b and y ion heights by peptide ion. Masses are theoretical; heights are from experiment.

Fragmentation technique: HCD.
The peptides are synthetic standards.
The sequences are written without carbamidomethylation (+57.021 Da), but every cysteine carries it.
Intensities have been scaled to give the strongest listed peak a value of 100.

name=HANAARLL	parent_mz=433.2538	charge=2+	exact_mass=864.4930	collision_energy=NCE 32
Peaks
132.102 3.0 [y(1)]; 209.103 48.0 [b(2)]; 245.186 2.0 [y(2)]; 311.164 7.0 [b(6)(2+)]; 323.146 3.0 [b(3)]; 367.706 3.0 [b(7)(2+)]; 394.183 4.0 [b(4)]; 401.287 1.0 [y(3)]; 465.220 3.0 [b(5)]; 472.324 5.0 [y(4)];
543.361 14.0 [y(5)]; 657.404 79.0 [y(6)]; 728.441 100.0 [y(7)]

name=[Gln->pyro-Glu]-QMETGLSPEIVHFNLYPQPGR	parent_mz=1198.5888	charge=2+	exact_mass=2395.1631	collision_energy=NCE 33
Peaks
175.119 10.0 [y(1)]; 232.140 3.0 [y(2)]; 243.080 8.0 [b(2)]; 329.193 43.0 [y(3)]; 372.122 12.0 [b(3)]; 457.252 4.0 [y(4)]; 473.170 15.0 [b(4)]; 530.192 47.0 [b(5)]; 554.305 100.0 [y(5)]; 614.815 10.0 [y(10)(2+)];
643.276 21.0 [b(6)]; 664.349 3.0 [y(11)(2+)]; 717.368 37.0 [y(6)]; 720.891 4.0 [y(12)(2+)]; 730.308 26.0 [b(7)]; 830.452 13.0 [y(7)]; 833.939 27.0 [y(14)(2+)]; 877.455 15.0 [y(15)(2+)]; 933.997 2.0 [y(16)(2+)]; 944.495 38.0 [y(8)];
956.403 3.0 [b(9)]; 962.507 4.0 [y(17)(2+)]; 1013.031 3.0 [y(18)(2+)]; 1091.563 42.0 [y(9)]; 1228.622 60.0 [y(10)]; 1305.614 9.0 [b(12)]; 1327.691 35.0 [y(11)]; 1440.775 9.0 [y(12)]; 1452.683 5.0 [b(13)]; 1566.726 6.0 [b(14)];
1569.817 4.0 [y(13)]; 1666.870 44.0 [y(14)]; 1679.810 6.0 [b(15)]; 1753.902 14.0 [y(15)]; 1842.873 5.0 [b(16)]

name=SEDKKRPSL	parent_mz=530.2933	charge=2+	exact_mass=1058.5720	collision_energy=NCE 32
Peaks
217.082 45.0 [b(2)]; 316.187 27.0 [y(3)]; 332.109 24.0 [b(3)]; 364.742 73.0 [y(6)(2+)]; 422.256 92.0 [y(7)(2+)]; 464.746 13.0 [b(8)(2+)]; 472.288 53.0 [y(4)]; 486.777 15.0 [y(8)(2+)]; 600.383 100.0 [y(5)]; 728.478 51.0 [y(6)];
744.400 29.0 [b(6)]; 843.505 75.0 [y(7)]

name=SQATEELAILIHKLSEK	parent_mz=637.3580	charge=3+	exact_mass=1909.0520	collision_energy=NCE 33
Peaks
147.113 13.0 [y(1)]; 216.098 100.0 [b(2)]; 276.155 3.0 [y(2)]; 287.135 21.0 [b(3)]; 363.187 14.0 [y(3)]; 371.216 5.0 [y(6)(2+)]; 388.183 2.0 [b(4)]; 427.758 4.0 [y(7)(2+)]; 476.271 13.0 [y(4)]; 484.300 7.0 [y(8)(2+)];
540.842 6.0 [y(9)(2+)]; 576.361 12.0 [y(10)(2+)]; 604.366 18.0 [y(5)]; 632.903 15.0 [y(11)(2+)]; 697.424 18.0 [y(12)(2+)]; 741.425 43.0 [y(6)]; 761.946 18.0 [y(13)(2+)]; 812.469 29.0 [y(14)(2+)]; 847.988 70.0 [y(15)(2+)]; 854.509 37.0 [y(7)];
967.594 49.0 [y(8)]; 1080.678 30.0 [y(9)]; 1151.715 31.0 [y(10)]; 1264.799 9.0 [y(11)]; 1393.841 5.0 [y(12)]

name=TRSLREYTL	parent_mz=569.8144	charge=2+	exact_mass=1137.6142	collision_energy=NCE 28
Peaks
132.102 19.0 [y(1)]; 233.150 47.0 [y(2)]; 258.156 26.0 [b(2)]; 307.690 18.0 [b(5)(2+)]; 345.188 8.0 [b(3)]; 372.212 53.0 [b(6)(2+)]; 453.743 24.0 [b(7)(2+)]; 504.267 41.0 [b(8)(2+)]; 519.291 13.0 [y(8)(2+)]; 794.441 13.0 [y(6)];
881.473 100.0 [y(7)]

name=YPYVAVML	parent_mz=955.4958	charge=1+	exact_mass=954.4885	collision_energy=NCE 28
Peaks
261.123 57.0 [b(2)]; 263.142 11.0 [y(2)]; 424.187 61.0 [b(3)]; 433.248 10.0 [y(4)]; 523.255 51.0 [b(4)]; 594.292 92.0 [b(5)]; 693.361 100.0 [b(6)]; 824.401 24.0 [b(7)]

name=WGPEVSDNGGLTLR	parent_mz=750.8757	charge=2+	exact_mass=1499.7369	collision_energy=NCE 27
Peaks
175.119 4.0 [y(1)]; 244.108 4.0 [b(2)]; 288.203 3.0 [y(2)]; 341.161 2.0 [b(3)]; 389.251 6.0 [y(3)]; 470.203 7.0 [b(4)]; 502.335 1.0 [y(4)]; 559.356 3.0 [y(5)]; 569.272 10.0 [b(5)]; 616.378 10.0 [y(6)];
629.325 100.0 [y(12)(2+)]; 656.304 1.0 [b(6)]; 657.836 17.0 [y(13)(2+)]; 730.421 16.0 [y(7)]; 771.331 2.0 [b(7)]; 845.448 16.0 [y(8)]; 932.480 86.0 [y(9)]; 1031.548 33.0 [y(10)]; 1160.591 7.0 [y(11)]; 1257.643 10.0 [y(12)];
1314.665 14.0 [y(13)]

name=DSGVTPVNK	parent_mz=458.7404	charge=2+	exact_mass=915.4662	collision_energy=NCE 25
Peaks
147.113 16.0 [y(1)]; 203.066 28.0 [b(2)]; 260.088 25.0 [b(3)]; 261.156 10.0 [y(2)]; 359.156 15.0 [b(4)]; 401.227 3.0 [y(8)(2+)]; 457.277 47.0 [y(4)]; 460.204 8.0 [b(5)]; 558.325 100.0 [y(5)]; 657.393 12.0 [y(6)];
714.414 73.0 [y(7)]; 770.368 2.0 [b(8)]